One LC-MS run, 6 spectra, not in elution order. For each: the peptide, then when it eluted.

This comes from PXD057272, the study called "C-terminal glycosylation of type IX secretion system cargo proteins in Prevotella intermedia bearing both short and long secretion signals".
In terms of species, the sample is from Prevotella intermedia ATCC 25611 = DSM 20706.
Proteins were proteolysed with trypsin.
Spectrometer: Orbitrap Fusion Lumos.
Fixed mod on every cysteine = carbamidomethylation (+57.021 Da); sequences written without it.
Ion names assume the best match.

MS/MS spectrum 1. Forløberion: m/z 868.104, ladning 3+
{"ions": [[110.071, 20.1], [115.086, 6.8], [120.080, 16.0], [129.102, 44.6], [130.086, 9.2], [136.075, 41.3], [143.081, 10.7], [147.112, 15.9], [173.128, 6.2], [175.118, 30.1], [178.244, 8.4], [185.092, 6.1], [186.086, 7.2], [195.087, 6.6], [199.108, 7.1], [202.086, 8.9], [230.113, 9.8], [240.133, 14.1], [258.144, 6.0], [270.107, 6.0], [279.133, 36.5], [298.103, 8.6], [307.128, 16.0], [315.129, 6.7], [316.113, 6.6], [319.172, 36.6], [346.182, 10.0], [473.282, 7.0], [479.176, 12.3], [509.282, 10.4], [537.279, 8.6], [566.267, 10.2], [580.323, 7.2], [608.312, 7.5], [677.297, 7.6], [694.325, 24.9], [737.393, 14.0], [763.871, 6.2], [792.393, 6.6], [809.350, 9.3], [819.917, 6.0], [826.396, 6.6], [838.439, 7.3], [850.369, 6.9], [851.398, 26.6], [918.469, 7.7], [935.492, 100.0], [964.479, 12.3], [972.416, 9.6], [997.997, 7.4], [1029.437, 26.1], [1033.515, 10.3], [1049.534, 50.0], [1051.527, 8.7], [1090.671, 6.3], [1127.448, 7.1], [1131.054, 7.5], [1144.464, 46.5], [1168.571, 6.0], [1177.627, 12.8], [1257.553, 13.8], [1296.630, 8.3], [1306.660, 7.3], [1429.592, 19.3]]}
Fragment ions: 175.12 [y1 +R] | 473.28 [y4 +NLA] | 737.39 [y6 +TY] | 838.44 [y7 +T] | 935.49 [y8 +P] | 1049.53 [y9 +N] | 1177.63 [y10 +K] | 1306.66 [y11 +E] | 819.92 [y14²⁺ +FGQ] | 998.00 [y17²⁺ +NEI] | 1033.52 [y18²⁺ +A] | 143.08 [b2 +AA] | 230.11 [b3 +S] | 537.28 [b6 +IGH] | 608.31 [b7 +A] | 851.40 [b9 +NE] | 964.48 [b10 +I] | 1168.57 [b12 +FG] | 1296.63 [b13 +Q] | 918.47 [y8-NH3] | 115.09 [a2] | 509.28 [a6] | 580.32 [a7] | 186.09 [internal AN] | 195.09 [internal GH] | 199.11 [internal PT] | 240.13 [internal EK-H2O] | 258.14 [internal EK] | 315.13 [internal ANE] | 110.07 [imm. H] | 120.08 [imm. F] | 136.08 [imm. Y]
First choice: AASIGHANEIFGQEKNPTTYNLAR - almost certain, 99%
Retention time: 33.1 min

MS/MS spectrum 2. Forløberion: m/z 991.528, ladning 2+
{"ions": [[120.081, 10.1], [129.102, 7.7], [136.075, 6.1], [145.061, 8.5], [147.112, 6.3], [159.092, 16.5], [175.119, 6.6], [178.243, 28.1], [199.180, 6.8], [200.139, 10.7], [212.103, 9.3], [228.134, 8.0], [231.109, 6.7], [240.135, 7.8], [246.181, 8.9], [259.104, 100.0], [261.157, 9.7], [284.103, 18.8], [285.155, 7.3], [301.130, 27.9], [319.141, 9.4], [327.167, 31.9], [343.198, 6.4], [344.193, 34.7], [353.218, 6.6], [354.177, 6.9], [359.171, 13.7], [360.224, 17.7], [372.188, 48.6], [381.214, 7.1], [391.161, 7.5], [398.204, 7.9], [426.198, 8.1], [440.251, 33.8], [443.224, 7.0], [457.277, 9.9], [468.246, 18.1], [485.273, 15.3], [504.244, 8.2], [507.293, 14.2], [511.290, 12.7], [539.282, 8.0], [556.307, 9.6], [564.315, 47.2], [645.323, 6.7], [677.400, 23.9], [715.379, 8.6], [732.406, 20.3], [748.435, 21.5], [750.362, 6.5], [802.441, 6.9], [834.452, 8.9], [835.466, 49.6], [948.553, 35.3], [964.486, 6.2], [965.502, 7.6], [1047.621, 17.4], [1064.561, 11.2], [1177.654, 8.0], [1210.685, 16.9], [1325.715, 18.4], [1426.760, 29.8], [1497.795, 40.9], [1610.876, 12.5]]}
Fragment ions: 147.11 [y1 +K] | 246.18 [y2 +V] | 360.22 [y3 +N] | 507.29 [y4 +F] | 564.32 [y5 +G] | 677.40 [y6 +L] | 748.44 [y7 +A] | 835.47 [y8 +S] | 948.55 [y9 +L] | 1047.62 [y10 +V] | 1210.69 [y11 +Y] | 1325.72 [y12 +D] | 1426.76 [y13 +T] | 1497.80 [y14 +A] | 1610.88 [y15 +L] | 145.06 [b2 +SG] | 259.10 [b3 +N] | 372.19 [b4 +L] | 485.27 [b5 +L] | 556.31 [b6 +A] | 129.10 [y1-H2O] | 343.20 [y3-NH3] | 354.18 [b4-H2O] | 468.25 [b5-NH3] | 539.28 [b6-NH3] | 231.11 [a3] | 344.19 [a4] | 457.28 [a5] | 200.14 [internal NL-CO] | 228.13 [internal NL] | 285.16 [internal GNL] | 319.14 [internal GFN] | 120.08 [imm. F] | 136.08 [imm. Y]
First choice: SGNLLATDYVLSALGFNVK - highly likely, 90%
Retention time: 61.0 min

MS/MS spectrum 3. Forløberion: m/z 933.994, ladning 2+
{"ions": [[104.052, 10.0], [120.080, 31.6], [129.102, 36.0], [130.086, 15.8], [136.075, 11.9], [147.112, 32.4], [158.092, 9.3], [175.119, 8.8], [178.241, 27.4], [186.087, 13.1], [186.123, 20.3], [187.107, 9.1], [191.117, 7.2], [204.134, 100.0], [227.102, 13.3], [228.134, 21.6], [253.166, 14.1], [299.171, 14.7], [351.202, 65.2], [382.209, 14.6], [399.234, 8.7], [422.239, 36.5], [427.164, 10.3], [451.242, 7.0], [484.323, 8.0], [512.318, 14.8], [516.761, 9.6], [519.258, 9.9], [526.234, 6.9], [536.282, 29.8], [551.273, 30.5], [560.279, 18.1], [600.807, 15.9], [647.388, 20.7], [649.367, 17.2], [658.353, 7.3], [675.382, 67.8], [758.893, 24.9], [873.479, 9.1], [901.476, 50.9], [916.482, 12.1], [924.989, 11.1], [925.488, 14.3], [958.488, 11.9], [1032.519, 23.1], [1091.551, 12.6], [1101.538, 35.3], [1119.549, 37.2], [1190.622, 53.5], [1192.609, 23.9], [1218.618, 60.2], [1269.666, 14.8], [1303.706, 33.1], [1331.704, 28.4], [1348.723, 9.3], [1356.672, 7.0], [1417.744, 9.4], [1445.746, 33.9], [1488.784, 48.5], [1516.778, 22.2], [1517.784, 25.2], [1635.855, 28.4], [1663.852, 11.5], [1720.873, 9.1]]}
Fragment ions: 147.11 [y1 +K] | 204.13 [y2 +G] | 351.20 [y3 +F] | 422.24 [y4 +A] | 536.28 [y5 +N] | 649.37 [y6 +L] | 1192.61 [y11] | 399.23 [b3 +LRE] | 512.32 [b4 +I] | 675.38 [b5 +Y] | 901.48 [b7 +PE] | 1032.52 [b8 +M] | 516.76 [b8²⁺] | 1119.55 [b9 +S] | 560.28 [b9²⁺] | 1218.62 [b10 +V] | 1331.70 [b11 +L] | 1445.75 [b12 +N] | 1516.78 [b13 +A] | 758.89 [b13²⁺] | 1663.85 [b14 +F] | 1720.87 [b15 +G] | 129.10 [y1-H2O] | 130.09 [y1-NH3] | 186.12 [y2-H2O] | 187.11 [y2-NH3] | 519.26 [y5-NH3] | 253.17 [b2-NH3] | 382.21 [b3-NH3] | 658.35 [b5-NH3] | 1101.54 [b9-H2O] | 551.27 [b9-H2O²⁺] | 600.81 [b10-H2O²⁺] | 484.32 [a4] | 647.39 [a5] | 873.48 [a7] | 1091.55 [a9] | 1190.62 [a10] | 1303.71 [a11] | 1417.74 [a12] | 1488.78 [a13] | 1635.86 [a14] | 924.99 [prec-H2O²⁺] | 925.49 [prec-NH3²⁺] | 158.09 [internal NA-CO] | 186.09 [internal NA] | 227.10 [internal PE] | 228.13 [internal LN] | 299.17 [internal LNA] | 104.05 [imm. M] | 120.08 [imm. F] | 136.08 [imm. Y] | 1517.78 [b13 iso1]
First choice: LREIYPEMSVLNAFGK - almost certain, 99%
Retention time: 45.5 min

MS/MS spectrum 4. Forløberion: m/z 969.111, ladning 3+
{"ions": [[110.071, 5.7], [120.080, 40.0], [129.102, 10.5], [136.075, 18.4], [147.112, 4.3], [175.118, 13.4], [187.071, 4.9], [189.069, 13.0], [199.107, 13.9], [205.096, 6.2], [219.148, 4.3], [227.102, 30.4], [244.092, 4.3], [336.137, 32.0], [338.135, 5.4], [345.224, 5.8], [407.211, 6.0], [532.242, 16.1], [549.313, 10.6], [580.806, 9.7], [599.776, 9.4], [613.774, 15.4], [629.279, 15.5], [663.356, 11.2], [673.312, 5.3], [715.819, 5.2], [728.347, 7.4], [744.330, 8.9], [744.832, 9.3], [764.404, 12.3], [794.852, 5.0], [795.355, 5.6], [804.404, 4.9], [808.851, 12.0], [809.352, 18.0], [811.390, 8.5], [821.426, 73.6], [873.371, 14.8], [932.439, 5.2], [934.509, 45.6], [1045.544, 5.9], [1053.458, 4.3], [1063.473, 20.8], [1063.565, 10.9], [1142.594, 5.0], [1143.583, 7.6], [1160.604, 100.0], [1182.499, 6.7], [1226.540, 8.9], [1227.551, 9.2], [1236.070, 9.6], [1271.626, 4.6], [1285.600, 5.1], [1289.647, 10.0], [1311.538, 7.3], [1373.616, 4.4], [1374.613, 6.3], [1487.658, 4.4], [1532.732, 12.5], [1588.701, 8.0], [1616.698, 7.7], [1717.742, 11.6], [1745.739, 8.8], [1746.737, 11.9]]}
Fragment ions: 175.12 [y1 +R] | 345.22 [y3 +GL] | 549.31 [y5 +GF] | 663.36 [y6 +N] | 764.40 [y7 +T] | 821.43 [y8 +G] | 934.51 [y9 +I] | 1160.60 [y11 +PE] | 580.81 [y11²⁺] | 1289.65 [y12 +E] | 1532.73 [y15 +GGE] | 1236.07 [y22²⁺] | 1285.60 [y23²⁺ +V] | 189.07 [b2 +MG] | 336.14 [b3 +F] | 811.39 [b7] | 1063.47 [b9 +HD] | 532.24 [b9²⁺] | 1226.54 [b10 +Y] | 613.77 [b10²⁺] | 1373.62 [b11 +F] | 715.82 [b12²⁺ +G] | 1487.66 [b13 +G] | 744.33 [b13²⁺] | 1616.70 [b14 +E] | 808.85 [b14²⁺] | 1745.74 [b15 +E] | 873.37 [b15²⁺] | 804.40 [y8-NH3] | 1045.54 [y10-H2O] | 1142.59 [y11-H2O] | 1143.58 [y11-NH3] | 1271.63 [y12-H2O] | 1227.55 [y22-NH3²⁺] | 1588.70 [a14] | 1717.74 [a15] | 187.07 [internal GE] | 199.11 [internal EP-CO] | 205.10 [internal GF] | 227.10 [internal EP] | 244.09 [internal GGE] | 110.07 [imm. H] | 120.08 [imm. F] | 136.08 [imm. Y] | 744.83 [b13²⁺ iso1] | 809.35 [b14²⁺ iso1] | 1374.61 [b11 iso1] | 1746.74 [b15 iso1]
First choice: MGFVGYRHDYFGGEEPEIGTNGFGLR - highly likely, 90%
Retention time: 44.0 min

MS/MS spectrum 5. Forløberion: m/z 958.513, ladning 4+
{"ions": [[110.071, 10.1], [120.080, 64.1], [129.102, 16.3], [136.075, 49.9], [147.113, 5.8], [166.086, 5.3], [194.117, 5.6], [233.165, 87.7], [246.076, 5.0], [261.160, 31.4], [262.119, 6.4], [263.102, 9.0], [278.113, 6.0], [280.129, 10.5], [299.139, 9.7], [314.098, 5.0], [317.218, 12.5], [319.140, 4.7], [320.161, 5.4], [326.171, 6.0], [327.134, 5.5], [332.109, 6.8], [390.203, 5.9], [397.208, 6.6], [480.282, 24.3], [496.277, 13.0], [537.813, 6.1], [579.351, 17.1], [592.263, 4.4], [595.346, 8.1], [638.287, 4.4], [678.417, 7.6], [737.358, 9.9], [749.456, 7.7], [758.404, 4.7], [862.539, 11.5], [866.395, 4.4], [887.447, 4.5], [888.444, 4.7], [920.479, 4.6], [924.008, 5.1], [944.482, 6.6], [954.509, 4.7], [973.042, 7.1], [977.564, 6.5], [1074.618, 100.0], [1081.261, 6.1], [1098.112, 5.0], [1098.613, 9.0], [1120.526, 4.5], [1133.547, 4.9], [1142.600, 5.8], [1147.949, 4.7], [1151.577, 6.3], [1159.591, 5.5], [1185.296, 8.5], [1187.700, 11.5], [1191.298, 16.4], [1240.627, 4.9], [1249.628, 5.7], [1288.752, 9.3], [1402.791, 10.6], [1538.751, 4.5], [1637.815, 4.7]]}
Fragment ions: 147.11 [y1 +K] | 317.22 [y3 +GL] | 480.28 [y4 +Y] | 579.35 [y5 +V] | 678.42 [y6 +V] | 749.46 [y7 +A] | 862.54 [y8 +L] | 977.56 [y9 +D] | 1074.62 [y10 +P] | 537.81 [y10²⁺] | 1187.70 [y11 +L] | 1288.75 [y12 +T] | 1402.79 [y13 +N] | 973.04 [y18²⁺] | 1098.11 [y20²⁺ +HL] | 1147.95 [y31³⁺] | 261.16 [b2 +FI] | 390.20 [b3 +E] | 592.26 [b5 +SD] | 887.45 [b15²⁺] | 129.10 [y1-H2O] | 233.17 [a2] | 314.10 [internal ESD-H2O] | 320.16 [internal VYG] | 326.17 [internal LPD] | 332.11 [internal ESD] | 397.21 [internal PDLA] | 496.28 [internal PDLAV] | 595.35 [internal PDLAVV] | 110.07 [imm. H] | 120.08 [imm. F] | 136.08 [imm. Y] | 1098.61 [y20²⁺ iso1]
First choice: FIESDLNNAEKYIVHLVSNNKNTLPDLAVVYGLK - almost certain, 99%
Retention time: 55.9 min

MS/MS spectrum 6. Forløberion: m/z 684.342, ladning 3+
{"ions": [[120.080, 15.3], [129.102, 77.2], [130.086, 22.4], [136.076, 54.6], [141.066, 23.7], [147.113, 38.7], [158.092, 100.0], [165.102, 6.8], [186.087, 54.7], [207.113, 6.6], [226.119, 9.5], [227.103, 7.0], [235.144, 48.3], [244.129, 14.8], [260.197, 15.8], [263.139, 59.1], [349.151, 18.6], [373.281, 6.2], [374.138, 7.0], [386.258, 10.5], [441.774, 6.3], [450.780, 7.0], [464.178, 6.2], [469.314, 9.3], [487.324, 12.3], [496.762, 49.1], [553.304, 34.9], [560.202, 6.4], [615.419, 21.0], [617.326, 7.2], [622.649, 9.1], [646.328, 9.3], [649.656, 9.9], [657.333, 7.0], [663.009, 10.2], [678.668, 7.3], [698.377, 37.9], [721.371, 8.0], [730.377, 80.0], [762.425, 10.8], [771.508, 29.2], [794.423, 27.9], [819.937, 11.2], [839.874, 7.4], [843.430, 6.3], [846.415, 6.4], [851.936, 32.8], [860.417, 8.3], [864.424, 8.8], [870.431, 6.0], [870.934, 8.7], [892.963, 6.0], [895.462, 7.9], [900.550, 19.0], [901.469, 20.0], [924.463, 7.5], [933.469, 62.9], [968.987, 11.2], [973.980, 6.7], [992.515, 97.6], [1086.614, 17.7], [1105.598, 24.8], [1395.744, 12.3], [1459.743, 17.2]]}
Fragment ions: 147.11 [y1 +K] | 260.20 [y2 +L] | 373.28 [y3 +L] | 487.32 [y4 +N] | 615.42 [y5 +K] | 771.51 [y7 +GV] | 386.26 [y7²⁺] | 900.55 [y8 +E] | 450.78 [y8²⁺] | 1086.61 [y10 +GE] | 617.33 [y11²⁺ +M[+15.9949]] | 1459.74 [y13 +PE] | 730.38 [y13²⁺] | 794.42 [y14²⁺ +K] | 851.94 [y15²⁺ +D] | 933.47 [y16²⁺ +Y] | 622.65 [y16³⁺] | 968.99 [y17²⁺ +A] | 646.33 [y17³⁺] | 186.09 [b2 +NA] | 349.15 [b3 +Y] | 464.18 [b4 +D] | 839.87 [b15²⁺] | 129.10 [y1-H2O] | 130.09 [y1-NH3] | 469.31 [y4-H2O] | 441.77 [y8-H2O²⁺] | 1395.74 [y13-CH4SO] | 698.38 [y13-CH4SO²⁺] | 721.37 [y13-H2O²⁺] | 762.43 [y14-CH4SO²⁺] | 819.94 [y15-CH4SO²⁺] | 843.43 [y15-NH3²⁺] | 901.47 [y16-CH4SO²⁺] | 924.46 [y16-H2O²⁺] | 158.09 [a2] | 663.01 [prec-CH4SO³⁺] | 678.67 [prec-NH3³⁺] | 227.10 [internal PE] | 244.13 [internal DK] | 374.14 [internal PEM[+15.9949]] | 560.20 [internal PEM[+15.9949]GE] | 136.08 [imm. Y]
First choice: NAYDKPEM[+15.9949]GEEGVKNLLK - almost certain, 99%
Retention time: 29.1 min